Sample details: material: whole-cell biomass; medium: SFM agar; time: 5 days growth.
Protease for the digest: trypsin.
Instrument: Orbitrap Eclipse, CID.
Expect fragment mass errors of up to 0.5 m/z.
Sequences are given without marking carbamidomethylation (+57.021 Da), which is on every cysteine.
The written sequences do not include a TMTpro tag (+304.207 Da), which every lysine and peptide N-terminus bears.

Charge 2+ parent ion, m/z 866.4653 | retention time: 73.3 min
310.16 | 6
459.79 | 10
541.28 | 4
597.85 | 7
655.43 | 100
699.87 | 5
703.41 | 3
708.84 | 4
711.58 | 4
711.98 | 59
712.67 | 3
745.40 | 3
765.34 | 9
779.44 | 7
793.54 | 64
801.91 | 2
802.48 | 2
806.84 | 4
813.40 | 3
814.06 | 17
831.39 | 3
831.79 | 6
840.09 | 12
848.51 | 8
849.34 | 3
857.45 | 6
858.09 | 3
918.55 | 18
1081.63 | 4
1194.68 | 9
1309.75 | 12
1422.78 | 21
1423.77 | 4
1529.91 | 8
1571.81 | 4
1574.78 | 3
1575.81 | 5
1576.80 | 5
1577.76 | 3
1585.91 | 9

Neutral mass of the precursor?
Neutral mass = 2 × (m/z − 1.00728) = 1730.916 Da.

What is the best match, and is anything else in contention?
RLQTDYIDIYQ
Posterior probability: 99%

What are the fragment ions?
ion	m/z
b8++	655.43
b10++	793.54
b9++	711.98
b9	1422.78
b5	918.55
b8	1309.75
b5++	459.79
b10	1585.91
b7	1194.68
b7++	597.85
precursor-H2O++	857.45
y2	310.16
b6	1081.63
b9 13C	1423.77
b6++	541.28

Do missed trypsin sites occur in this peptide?
Cleavage was missed after R1, for a total of 1.

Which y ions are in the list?
y2.

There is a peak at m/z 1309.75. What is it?
That peak, m/z 1309.75, is b8: the first 8 residues (RLQTDYID), charge 1+.